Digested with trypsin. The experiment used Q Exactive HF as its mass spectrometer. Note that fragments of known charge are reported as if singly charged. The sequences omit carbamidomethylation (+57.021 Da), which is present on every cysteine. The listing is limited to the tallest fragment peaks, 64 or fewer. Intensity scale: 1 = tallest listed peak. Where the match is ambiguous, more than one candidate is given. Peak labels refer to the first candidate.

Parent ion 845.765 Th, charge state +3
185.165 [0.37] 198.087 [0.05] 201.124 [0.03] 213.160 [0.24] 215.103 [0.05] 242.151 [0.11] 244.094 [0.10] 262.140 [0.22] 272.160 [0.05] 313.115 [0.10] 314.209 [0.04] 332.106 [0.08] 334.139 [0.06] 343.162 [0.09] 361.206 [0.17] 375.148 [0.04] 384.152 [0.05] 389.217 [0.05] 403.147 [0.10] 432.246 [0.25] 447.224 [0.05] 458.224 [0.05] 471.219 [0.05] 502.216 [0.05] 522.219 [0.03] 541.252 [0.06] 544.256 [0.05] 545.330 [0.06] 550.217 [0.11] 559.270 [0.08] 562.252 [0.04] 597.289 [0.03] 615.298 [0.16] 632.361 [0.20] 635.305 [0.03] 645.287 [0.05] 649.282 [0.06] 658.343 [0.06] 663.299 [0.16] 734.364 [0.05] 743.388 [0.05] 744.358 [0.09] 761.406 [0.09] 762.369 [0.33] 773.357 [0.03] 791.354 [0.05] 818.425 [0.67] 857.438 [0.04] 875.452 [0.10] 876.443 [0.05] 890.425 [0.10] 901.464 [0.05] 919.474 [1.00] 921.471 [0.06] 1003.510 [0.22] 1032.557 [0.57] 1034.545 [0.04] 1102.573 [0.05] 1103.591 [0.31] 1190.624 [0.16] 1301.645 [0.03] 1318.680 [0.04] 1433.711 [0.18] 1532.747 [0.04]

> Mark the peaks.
{"262.14": "y2", "361.21": "y3", "432.25": "y4", "545.33": "y5", "632.36": "y6", "761.41": "y7", "818.43": "y8", "919.47": "y9", "1032.56": "y10", "1103.59": "y11", "1190.62": "y12", "1318.68": "y13", "1433.71": "y14", "213.16": "b2", "314.21": "b3", "544.26": "b5", "615.30": "b6", "762.37": "b7", "875.45": "b8", "1003.51": "b9", "1102.57": "b10", "743.39": "y7-H2O", "901.46": "y9-H2O", "597.29": "b6-H2O", "744.36": "b7-H2O", "857.44": "b8-H2O", "185.17": "a2", "201.12": "internal VT", "215.10": "internal VD", "242.15": "internal LQ", "244.09": "internal DQ", "272.16": "internal SAI", "334.14": "internal DAF", "343.16": "internal QVD", "375.15": "internal TGES", "389.22": "internal FLQ", "403.15": "internal TDDA", "447.22": "internal DAFL", "471.22": "internal QVDQ"}

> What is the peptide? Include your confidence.
IVTDDAFLQVDQSAITGESLAVDK (confidence 0.99)

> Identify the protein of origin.
Plasma membrane ATPase (BJF96_g5017, A0A2J8C3N6), residues 221 to 244.